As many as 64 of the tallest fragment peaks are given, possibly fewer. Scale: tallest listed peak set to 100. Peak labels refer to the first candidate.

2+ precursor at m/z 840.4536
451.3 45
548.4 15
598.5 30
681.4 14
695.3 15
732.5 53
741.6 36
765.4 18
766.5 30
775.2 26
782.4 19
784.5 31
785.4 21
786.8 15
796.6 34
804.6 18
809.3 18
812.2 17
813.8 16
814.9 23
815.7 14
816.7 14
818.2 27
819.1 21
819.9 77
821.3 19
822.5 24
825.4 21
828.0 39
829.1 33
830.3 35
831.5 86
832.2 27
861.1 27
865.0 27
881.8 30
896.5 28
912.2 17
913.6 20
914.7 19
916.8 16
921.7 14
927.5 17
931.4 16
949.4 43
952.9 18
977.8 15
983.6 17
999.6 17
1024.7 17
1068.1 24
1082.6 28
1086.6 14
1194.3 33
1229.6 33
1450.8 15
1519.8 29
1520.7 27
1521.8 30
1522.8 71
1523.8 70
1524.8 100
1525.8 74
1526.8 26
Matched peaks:
  831.5 p-H2O++
  451.3 y1
  1229.6 b8
  784.5 y3
  598.5 y2
  766.5 y3-H2O
  1082.6 b7
  896.5 b6
  999.6 y5
  681.4 b4
  1086.6 y6
Rank 1: (+304.21)-GMTSSQWFK(+304.21)
Conf.: 90%
Modified residues: a TMTpro tag on the N-terminus and a TMTpro tag on K9
Chemical formula: C64[13C]14H120N14[15N]4O20S
Monoisotopic mass: 1678.8998 Da
Matched intensity: 19%
Backbone bonds with an ion: 5 of 8
Protein's organism: Homo sapiens
Residues whose order the peaks leave open: G1-T3, S5-Q6

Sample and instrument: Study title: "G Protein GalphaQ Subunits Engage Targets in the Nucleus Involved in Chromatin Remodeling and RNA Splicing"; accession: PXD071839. Source organism: Homo sapiens. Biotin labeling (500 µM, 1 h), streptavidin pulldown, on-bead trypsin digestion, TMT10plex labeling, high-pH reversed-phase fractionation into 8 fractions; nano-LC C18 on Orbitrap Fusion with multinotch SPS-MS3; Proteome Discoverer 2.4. Sample details: strain: HEK293A; material: cells; extract: streptavidin pulldown of biotinylated proteins; multiplexed conditions: Galphaq(Q209L)-TurboID, Galphaq(wild type)-TurboID, TurboID-CaaX control. Protein digestion was performed with trypsin. Instrument: Orbitrap Fusion, CID. The fragment scans are low resolution (about ±0.5 m/z).